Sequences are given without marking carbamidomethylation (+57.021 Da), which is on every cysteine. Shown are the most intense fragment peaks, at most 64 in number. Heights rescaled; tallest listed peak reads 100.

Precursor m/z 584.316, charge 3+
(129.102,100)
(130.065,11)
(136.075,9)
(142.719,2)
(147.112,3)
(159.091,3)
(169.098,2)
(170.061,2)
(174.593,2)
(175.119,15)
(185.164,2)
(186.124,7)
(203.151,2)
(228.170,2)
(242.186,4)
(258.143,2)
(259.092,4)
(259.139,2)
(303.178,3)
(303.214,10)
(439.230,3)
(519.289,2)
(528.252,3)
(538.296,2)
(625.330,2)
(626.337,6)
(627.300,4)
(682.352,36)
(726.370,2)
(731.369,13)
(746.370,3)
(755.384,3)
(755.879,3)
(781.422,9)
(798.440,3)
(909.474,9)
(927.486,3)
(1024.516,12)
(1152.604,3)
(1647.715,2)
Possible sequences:
1) LKEEVKDQVGSVYTR (confidence 99%)
Calculated mass: 1749.9261 Da | Cleavages seen: 11 of 14 | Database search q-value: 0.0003 | Protein: Short-chain collagen C4-like (DPMN_034599, A0A9D4M7T8) | Residues: 71-85 | Taxon: Dreissena polymorpha | Precursor neutral mass: 1749.926 Da
Fragment matches: 136.075 [imm. Y] | 175.119 [y1] | 242.186 [b2] | 259.139 [y2-NH3] | 439.230 [y3] | 538.296 [y4] | 625.330 [y5] | 626.337 [y11²⁺] | 682.352 [y6] | 746.370 [y13-H2O²⁺] | 755.384 [y13²⁺] | 755.879 [y13²⁺ 13C] | 781.422 [y7] | 909.474 [y8] | 1024.516 [y9] | 1152.604 [y10]

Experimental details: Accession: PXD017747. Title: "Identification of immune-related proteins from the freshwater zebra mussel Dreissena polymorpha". In terms of species, the sample is from Dreissena polymorpha. Peptides were produced with trypsin as the protease. Instrument for these spectra: Q Exactive HF.